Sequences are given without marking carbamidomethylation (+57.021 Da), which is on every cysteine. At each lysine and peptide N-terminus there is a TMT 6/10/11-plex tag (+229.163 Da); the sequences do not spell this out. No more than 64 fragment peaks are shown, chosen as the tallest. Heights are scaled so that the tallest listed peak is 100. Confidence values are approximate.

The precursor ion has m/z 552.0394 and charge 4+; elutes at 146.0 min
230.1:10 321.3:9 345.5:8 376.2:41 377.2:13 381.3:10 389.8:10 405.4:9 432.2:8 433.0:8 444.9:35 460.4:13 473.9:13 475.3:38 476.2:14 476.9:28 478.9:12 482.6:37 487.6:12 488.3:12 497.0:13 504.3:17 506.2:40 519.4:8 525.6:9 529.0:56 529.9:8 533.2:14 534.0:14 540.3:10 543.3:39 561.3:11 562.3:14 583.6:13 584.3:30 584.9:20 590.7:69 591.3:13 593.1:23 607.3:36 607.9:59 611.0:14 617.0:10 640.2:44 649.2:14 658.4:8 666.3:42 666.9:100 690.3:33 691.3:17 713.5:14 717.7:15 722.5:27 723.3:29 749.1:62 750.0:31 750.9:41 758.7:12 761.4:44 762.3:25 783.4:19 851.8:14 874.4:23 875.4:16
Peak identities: y1 = 376.2; y2 = 504.3; y3²⁺ = 321.3; y5²⁺ = 460.4; y6²⁺ = 529.0; y7²⁺ = 593.1; y8²⁺ = 666.3; y8³⁺ = 444.9; y9²⁺ = 723.3; y9³⁺ = 482.6; y10²⁺ = 758.7; y10³⁺ = 506.2; b2 = 432.2; b3 = 561.3; b4 = 690.3; b4²⁺ = 345.5; b5 = 761.4; b6 = 874.4; a3 = 533.2; y1 13C = 377.2; b4 13C = 691.3; b5 13C = 762.3; b6 13C = 875.4
Proposed peptide: AMEEALFQHFMHQK (99%)
PTMs: only the fixed ones | Formula: C94[13C]8H155N23[15N]2O25S2 | Precursor error: +0.4 ppm | Explained intensity: 38% | Cleavages seen: 11 of 13 | Source protein: Sp110 nuclear body protein (SP110, Q9HB58) | Protein's organism: Homo sapiens | Observed mass: 2204.128 Da | Residues whose order the peaks leave open: A1-M2, F10-M11

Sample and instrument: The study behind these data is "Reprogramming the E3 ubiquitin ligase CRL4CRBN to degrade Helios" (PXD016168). The sample was prepared from Homo sapiens. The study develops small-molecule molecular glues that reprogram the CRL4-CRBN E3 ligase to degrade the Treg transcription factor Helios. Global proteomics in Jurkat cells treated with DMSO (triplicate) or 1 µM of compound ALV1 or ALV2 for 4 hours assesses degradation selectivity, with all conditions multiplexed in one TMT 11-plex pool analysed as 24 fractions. The sample: run type: fraction series; strain: Jurkat; material: cells; health: T-cell acute lymphoblastic leukemia cell line; time: 4 hours; tmt channels: vehicle (DMSO) x3, ALV1 1 µM, ALV2 1 µM; fraction: 6. Protease used: trypsin. Tandem mass spectra were obtained on Orbitrap Fusion Lumos by means of CID fragmentation. The fragment scans are low resolution (about ±0.5 m/z).